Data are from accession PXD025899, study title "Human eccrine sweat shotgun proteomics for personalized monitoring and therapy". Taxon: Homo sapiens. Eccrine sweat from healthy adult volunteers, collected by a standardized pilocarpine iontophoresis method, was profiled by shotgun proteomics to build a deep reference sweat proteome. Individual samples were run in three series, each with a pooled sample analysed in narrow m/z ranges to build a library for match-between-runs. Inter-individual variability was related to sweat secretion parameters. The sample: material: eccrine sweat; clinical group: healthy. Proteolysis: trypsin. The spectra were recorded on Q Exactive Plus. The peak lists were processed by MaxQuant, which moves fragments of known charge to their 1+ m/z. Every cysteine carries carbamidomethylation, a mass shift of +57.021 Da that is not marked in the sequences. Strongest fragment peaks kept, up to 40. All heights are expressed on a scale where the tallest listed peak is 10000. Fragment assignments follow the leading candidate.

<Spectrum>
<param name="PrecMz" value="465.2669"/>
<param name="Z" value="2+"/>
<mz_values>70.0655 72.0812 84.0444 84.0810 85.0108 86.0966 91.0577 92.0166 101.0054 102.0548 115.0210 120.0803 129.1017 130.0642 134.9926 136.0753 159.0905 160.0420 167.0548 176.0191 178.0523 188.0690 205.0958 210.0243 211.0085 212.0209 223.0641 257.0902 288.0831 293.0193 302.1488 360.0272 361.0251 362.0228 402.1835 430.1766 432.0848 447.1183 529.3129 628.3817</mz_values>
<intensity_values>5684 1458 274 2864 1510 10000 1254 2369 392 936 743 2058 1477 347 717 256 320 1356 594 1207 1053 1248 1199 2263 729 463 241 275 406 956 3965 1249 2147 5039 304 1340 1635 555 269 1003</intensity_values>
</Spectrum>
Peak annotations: 70.0655 P immonium; 72.0812 V immonium; 84.0810 K-NH3 immonium; 86.0966 L/I immonium; 159.0905 W immonium; 205.0958 y1+; 302.1488 y2+; 529.3129 b5+; 628.3817 b6+
Rank 1: KLVMGVPW (confidence 0.40); or none of these (confidence 0.60)